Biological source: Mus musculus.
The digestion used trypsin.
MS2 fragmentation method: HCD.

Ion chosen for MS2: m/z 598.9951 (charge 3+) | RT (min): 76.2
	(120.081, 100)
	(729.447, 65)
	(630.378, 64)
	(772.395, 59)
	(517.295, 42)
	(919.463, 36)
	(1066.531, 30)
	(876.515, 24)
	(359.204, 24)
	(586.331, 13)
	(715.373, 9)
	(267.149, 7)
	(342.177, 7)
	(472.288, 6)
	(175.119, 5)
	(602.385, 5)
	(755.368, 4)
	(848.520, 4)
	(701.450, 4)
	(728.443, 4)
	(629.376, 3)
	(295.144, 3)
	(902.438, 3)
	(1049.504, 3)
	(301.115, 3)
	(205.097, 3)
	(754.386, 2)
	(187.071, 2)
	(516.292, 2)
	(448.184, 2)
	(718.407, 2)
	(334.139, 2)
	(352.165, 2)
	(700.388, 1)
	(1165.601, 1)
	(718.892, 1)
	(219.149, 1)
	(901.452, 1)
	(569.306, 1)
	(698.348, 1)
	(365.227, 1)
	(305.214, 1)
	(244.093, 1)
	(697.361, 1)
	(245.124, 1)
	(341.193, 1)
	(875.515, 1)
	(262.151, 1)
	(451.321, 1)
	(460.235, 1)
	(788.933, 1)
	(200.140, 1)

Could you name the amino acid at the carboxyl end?
R (arginine).

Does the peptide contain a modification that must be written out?
Yes, it has a TMTpro tag on the N-terminus.

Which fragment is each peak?
175.119 (y1 +R), 262.151 (y2 +S), 359.204 (y3 +P), 472.288 (y4 +L), 586.331 (y5 +N), 715.373 (y6 +E), 772.395 (y7 +G), 919.463 (y8 +F), 460.235 (y8++), 1066.531 (y9 +F), 1165.601 (y10 +V), 697.361 (y12++ +DI), 517.295 (b2 +[+304.2071]-PD), 630.378 (b3 +I), 729.447 (b4 +V), 876.515 (b5 +F), 245.124 (y2-NH3), 341.193 (y3-H2O), 342.177 (y3-NH3), 569.306 (y5-NH3), 698.348 (y6-NH3), 754.386 (y7-H2O), 755.368 (y7-NH3), 901.452 (y8-H2O), 902.438 (y8-NH3), 1049.504 (y9-NH3), 602.385 (a3), 701.450 (a4), 848.520 (a5), 187.071 (internal GE), 205.097 (internal FG), 244.093 (internal EN), 267.149 (internal FF-CO), 295.144 (internal FF), 301.115 (internal GEN), 334.139 (internal FGE), 352.165 (internal FFG), 448.184 (internal FGEN), 120.081 (imm(F)), 305.214 (cleaved tag)

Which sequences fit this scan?
[+304.2071]-PDIVFFGENLPSR (0.99)